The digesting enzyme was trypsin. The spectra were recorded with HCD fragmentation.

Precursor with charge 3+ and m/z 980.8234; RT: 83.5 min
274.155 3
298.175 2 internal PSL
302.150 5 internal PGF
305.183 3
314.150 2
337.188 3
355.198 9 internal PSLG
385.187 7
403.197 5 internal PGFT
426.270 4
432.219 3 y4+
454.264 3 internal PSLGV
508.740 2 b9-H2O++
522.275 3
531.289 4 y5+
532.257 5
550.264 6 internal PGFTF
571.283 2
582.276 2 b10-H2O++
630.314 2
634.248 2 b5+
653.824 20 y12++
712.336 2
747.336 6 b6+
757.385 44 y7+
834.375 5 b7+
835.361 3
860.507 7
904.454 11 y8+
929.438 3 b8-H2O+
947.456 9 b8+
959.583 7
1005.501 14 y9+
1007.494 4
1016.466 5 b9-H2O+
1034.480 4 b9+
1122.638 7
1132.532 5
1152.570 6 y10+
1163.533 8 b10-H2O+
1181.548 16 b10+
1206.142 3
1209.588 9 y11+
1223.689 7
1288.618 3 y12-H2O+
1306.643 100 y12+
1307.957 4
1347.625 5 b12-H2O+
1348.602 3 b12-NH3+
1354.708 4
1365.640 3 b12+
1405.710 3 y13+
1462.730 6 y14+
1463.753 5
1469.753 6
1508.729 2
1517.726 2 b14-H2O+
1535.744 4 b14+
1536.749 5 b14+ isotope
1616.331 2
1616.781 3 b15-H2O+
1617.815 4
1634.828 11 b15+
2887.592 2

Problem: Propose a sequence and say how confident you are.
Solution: KDETC(cam)LSISFPSLGVPGFTFPEVAADR (0.99)
Apparently also in the isolation window: IGGTYDMTYVTLDILSAK, charge 2, m/z 981.00; its peaks: y3+ 305.183, y8+ 860.507, y9+ 959.583, y10+ 1122.638, y11+ 1223.689, y13+ 1469.753